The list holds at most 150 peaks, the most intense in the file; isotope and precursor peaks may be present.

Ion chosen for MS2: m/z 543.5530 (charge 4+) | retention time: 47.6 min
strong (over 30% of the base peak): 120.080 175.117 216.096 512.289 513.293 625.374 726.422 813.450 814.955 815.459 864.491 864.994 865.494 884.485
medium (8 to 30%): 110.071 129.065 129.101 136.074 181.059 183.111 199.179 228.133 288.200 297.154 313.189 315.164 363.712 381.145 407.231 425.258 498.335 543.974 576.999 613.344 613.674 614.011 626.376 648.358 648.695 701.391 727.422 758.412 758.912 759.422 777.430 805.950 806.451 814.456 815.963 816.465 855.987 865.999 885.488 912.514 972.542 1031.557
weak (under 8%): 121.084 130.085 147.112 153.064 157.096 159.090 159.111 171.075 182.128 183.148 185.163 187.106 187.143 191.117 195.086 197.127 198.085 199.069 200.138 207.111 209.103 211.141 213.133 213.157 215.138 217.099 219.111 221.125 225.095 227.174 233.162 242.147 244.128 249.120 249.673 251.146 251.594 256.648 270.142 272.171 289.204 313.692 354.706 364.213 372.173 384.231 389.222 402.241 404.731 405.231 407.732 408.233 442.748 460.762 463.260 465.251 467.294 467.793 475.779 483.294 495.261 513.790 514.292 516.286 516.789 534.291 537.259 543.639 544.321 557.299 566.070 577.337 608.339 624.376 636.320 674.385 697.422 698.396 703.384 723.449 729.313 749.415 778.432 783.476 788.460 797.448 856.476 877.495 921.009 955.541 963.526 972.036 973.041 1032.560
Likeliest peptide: AGVSQVLNRLTFASTLSHLR as its M+1 isotope 0.90
PTMs: none
Monoisotopic mass: 2169.2018 Da
Matched intensity: 78%
Organism: Homo sapiens
Fragment assignments: 512.289 y4, 864.994 y15(2+) iso1, 216.096 int(SQ), 813.450 y7, 815.459 y14(2+) iso1, 864.491 y15(2+), 625.374 y5, 814.955 y14(2+), 120.080 Imm-F, 865.494 y15(2+) iso2, 726.422 y6, 884.485 y8, 513.293 y4 iso1, 175.117 y1, 129.101 int(GV-CO), 814.456 y7 iso1, 815.963 y14(2+) iso2, 110.071 Imm-H, 1031.557 y9, 758.412 y13(2+), 758.912 y13(2+) iso1, 816.465 y14(2+) iso3, 228.133 b3, 315.164 b4, 425.258 y3, 885.488 y8 iso1, 727.422 y6 iso1, 626.376 y5 iso1, 806.451 y14-NH3(2+), 855.987 y15-NH3(2+), 805.950 y14-H2O(2+), 648.695 y17(3+) iso1, 363.712 y6(2+), 288.200 y2, 407.231 y7(2+), 865.999 y15(2+) iso3, 129.065 b2, 297.154 b4-H2O, 972.542 y17(2+) iso1, 313.189 y5(2+), 648.358 y17(3+), 701.391 y12(2+), 516.286 y9(2+), 213.133 y3(2+), 1032.560 y9 iso1, 249.120 int(TF), 407.732 y7(2+) iso1, 200.138 a3, 157.096 int(GV), 972.036 y17(2+), 191.117 int(FA-CO), 185.163 int(VL-CO), 187.106 int(VS), 608.339 y5-NH3, 516.789 y9(2+) iso1, 187.143 int(LT-CO), 973.041 y17(2+) iso2, 121.084 Imm-F iso1, 217.099 int(SQ) iso1, 354.706 y6-H2O(2+), 256.648 y4(2+), 749.415 y13-H2O(2+), 225.095 int(SH), 221.125 int(TF-CO), 463.260 b9(2+), 495.261 y4-NH3, 219.111 int(FA), 963.526 y17-NH3(2+), 514.292 y4 iso2, 198.085 int(SQ-H2O), 384.231 int(LNR), 215.138 int(LT), 408.233 y7(2+) iso2, 364.213 y6(2+) iso1, 197.127 int(LT-H2O), 251.146 int(HL), 442.748 y8(2+), 313.692 y5(2+) iso1, 159.111 int(VS-CO), 289.204 y2 iso1, 213.157 int(VL), 244.128 int(GVS)

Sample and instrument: Organism: Homo sapiens. Protease used: trypsin. Dissociation method: HCD.